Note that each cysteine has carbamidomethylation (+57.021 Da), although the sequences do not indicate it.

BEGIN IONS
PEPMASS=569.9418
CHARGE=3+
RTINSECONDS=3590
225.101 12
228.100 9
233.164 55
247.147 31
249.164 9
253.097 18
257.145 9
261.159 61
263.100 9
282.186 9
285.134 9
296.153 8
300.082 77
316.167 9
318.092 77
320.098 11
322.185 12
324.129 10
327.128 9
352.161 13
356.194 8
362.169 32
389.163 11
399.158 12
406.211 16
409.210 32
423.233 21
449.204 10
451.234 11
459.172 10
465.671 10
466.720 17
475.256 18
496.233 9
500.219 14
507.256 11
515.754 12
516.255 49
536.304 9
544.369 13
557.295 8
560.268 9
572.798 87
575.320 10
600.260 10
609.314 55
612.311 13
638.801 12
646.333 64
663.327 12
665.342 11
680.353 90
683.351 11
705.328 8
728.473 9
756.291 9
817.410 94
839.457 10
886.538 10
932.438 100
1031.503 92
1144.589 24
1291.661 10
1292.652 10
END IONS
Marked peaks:
233.164  internal-FL-CO
261.159  internal-FL
296.153  y_4-H2O²⁺
300.082  b_3-H2O
318.092  b_3
322.185  y_2
324.129  internal-DHA
352.161  internal-VDH
362.169  internal-DVF
406.211  y_3-NH3
409.210  y_6²⁺
423.233  y_3
449.204  internal-SDVF
466.720  y_7²⁺
475.256  internal-DVFL
496.233  internal-HAWT
507.256  y_8-H2O²⁺
516.255  y_8²⁺
572.798  y_9²⁺
609.314  y_4
646.333  y_10²⁺
663.327  y_5-NH3
680.353  y_5
817.410  y_6
932.438  y_7
1031.503  y_8
1144.589  y_9
1291.661  y_10
Matches:
* DSDVFLVDHAWTFR, high, 99%
PTMs: none; Backbone bonds with an ion: 10 of 13; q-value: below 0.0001; Residues whose order the peaks leave open: D1-D3, F13-R14

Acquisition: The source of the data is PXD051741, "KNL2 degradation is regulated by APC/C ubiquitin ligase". The sample analysed here came from Arabidopsis thaliana. Recorded for this sample: extract: IgG bead affinity purification, in-gel tryptic digest. Digested with trypsin. Note that the instrument was maXis.